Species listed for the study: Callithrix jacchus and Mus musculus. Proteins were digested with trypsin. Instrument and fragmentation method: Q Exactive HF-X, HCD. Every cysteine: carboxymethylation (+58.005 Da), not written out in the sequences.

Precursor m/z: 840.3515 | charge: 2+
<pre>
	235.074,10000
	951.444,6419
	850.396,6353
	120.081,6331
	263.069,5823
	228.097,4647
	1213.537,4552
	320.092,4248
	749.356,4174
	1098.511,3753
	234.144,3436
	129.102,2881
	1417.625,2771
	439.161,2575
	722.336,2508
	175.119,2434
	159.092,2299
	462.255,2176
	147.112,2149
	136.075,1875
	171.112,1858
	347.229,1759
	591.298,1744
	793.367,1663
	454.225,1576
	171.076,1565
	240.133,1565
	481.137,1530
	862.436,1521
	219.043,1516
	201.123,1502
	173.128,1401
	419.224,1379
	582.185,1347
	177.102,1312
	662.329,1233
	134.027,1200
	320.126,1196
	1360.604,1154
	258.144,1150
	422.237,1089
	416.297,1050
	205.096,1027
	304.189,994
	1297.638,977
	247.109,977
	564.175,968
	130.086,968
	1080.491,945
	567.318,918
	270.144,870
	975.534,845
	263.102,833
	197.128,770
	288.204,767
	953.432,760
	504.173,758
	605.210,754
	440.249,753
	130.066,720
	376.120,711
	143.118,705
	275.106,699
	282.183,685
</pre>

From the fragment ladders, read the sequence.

Since the precursor at m/z 840.3515 has charge 2+, its neutral mass is 1678.688 Da.

Starting from water plus a proton (19.018), the y series reads from the C-terminus:
y1 147.112: +128.094 = K
y2 234.144: +87.032 = S
y3 347.229: +113.085 = L/I
y4 462.255: +115.026 = D
y5 591.298: +129.043 = E
y6 722.336: +131.038 = M
y7 793.367: +71.031 = A
y8 850.396: +57.029 = G
y9 951.444: +101.048 = T
y10 1098.511: +147.067 = F
y11 1213.537: +115.026 = D
y12 1360.604: +147.067 = F
y13 1417.625: +57.021 = G
Delta mass, final y ion to intact peptide (MH+): 262.07 = a gap (could be C(+58.01) + T, or D + M(+15.99), or M + M, in either order)

b series read N-terminus first; origin at a proton (1.007):
b2 263.069: +262.062 = a gap (could be C(+58.01) + T, or D + M(+15.99), or M + M, in either order)
b3 320.092: +57.023 = G
b5 582.185: +262.093 = a gap (could be D + F, or M + M, in either order)

Combined: [262.062]GFDFTGAMEDLSK. These steps give only the mass of each gap. L stands for leucine or isoleucine, which have the same mass.

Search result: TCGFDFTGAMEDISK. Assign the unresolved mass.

262.062: TC(cm), 262.062 by calculation
Calculated mass 1678.685 Da; observed 1678.688 Da.

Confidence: 0.99
Peak labels: {"y1": 147.112, "y2": 234.144, "y3": 347.229, "y4": 462.255, "y5": 591.298, "y6": 722.336, "y7": 793.367, "y8": 850.396, "y9": 951.444, "y10": 1098.511, "y11": 1213.537, "y12": 1360.604, "y13": 1417.625, "b2": 263.069, "b3": 320.092, "b5": 582.185, "y1-H2O": 129.102, "y1-NH3": 130.086, "y10-H2O": 1080.491, "b5-H2O": 564.175, "a2": 235.074, "int. IS-CO": 173.128, "int. GF-CO": 177.102, "int. IS": 201.123, "int. GF": 205.096, "int. CG": 219.043, "int. FD": 263.102, "int. GFD": 320.126, "int. MED": 376.120, "int. CGFD": 481.137, "Imm-F": 120.081}